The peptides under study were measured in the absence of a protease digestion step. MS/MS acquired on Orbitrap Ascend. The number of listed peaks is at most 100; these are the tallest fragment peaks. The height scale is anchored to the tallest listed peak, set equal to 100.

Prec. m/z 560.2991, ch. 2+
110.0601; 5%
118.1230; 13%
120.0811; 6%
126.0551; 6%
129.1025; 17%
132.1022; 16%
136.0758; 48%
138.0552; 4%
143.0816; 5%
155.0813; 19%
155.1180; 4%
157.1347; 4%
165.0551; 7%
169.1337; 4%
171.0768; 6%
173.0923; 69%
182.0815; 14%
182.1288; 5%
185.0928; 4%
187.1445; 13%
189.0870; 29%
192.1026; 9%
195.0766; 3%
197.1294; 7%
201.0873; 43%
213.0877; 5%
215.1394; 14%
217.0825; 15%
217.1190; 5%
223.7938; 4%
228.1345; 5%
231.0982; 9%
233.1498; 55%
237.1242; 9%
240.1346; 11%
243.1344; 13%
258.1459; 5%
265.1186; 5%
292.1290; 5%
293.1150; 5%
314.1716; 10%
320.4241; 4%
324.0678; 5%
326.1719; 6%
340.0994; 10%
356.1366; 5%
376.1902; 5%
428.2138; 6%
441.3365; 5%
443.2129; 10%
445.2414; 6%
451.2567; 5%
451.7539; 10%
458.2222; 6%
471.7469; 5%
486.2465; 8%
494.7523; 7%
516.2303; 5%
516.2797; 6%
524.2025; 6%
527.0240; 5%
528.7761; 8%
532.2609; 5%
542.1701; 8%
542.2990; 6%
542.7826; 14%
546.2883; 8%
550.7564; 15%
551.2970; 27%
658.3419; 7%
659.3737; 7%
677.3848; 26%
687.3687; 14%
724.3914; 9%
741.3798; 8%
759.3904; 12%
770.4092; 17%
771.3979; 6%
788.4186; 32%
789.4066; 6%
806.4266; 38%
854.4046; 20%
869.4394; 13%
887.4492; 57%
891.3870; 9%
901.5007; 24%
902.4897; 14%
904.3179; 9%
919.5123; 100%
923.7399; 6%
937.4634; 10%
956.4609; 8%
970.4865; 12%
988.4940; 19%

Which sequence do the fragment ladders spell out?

In neutral form, the 2+ precursor at m/z 560.2991 has a mass of 1118.584 Da.

y series (read from the C-terminus; start 19.018, water plus a proton):
y1 132.1022: +113.0844 = L/I
y2 233.1498: +101.0476 = T
y? 677.3848: +444.2350 = a gap that this step does not resolve
y? 806.4266: +129.0418 = E
y? 919.5123: +113.0857 = L/I
Difference between MH+ and the last y ion: 200.08 = a gap (could be A + E, or C + P, in either order)

Reading the b ions from the N-terminus, with a proton (1.007) as the start:
b2 201.0873: +200.0800 = a gap (could be A + E, or C + P, in either order)
b3 314.1716: +113.0843 = L/I
b4 443.2129: +129.0413 = E
b6 658.3419: +215.1290 = a gap (could be K + S, in either order)
b7 759.3904: +101.0485 = T
b8 887.4492: +128.0588 = Q
b9 988.4940: +101.0448 = T
Gap from the last b ion to MH+ - H2O: 113.09 = L/I

Result: {200.0800}LE{215.1290}TQTL, incomplete where a mass is shown. Leu and Ile weigh the same, so both are written L.

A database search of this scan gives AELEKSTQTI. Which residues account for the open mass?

200.0800: AE, 200.080 by calculation
215.1290: KS, 215.127 by calculation
Its calculated mass is 1118.582 Da, and the precursor gives 1118.584.

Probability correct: 99%
Annotation: y(1) at 132.1022; int(ST-H2O) at 171.0768; a(2) at 173.0923; int(ST) at 189.0870; b(2) at 201.0873; y(2)-H2O at 215.1394; y(2) at 233.1498; int(EK-H2O) at 240.1346; int(EL) at 243.1344; int(EK) at 258.1459; b(3) at 314.1716; b(4) at 443.2129; int(KSTQ) at 445.2414; y(8)-H2O++ at 451.2567; b(9)++ at 494.7523; y(5)-NH3 at 532.2609; parent-H2O++ at 551.2970; b(6) at 658.3419; y(6)-H2O at 659.3737; y(6) at 677.3848; b(7)-H2O at 741.3798; b(7) at 759.3904; y(7)-H2O at 788.4186; y(7)-NH3 at 789.4066; y(7) at 806.4266; b(8)-H2O at 869.4394; b(8) at 887.4492; y(8)-H2O at 901.5007; y(8)-NH3 at 902.4897; y(8) at 919.5123; b(9)-H2O at 970.4865; b(9) at 988.4940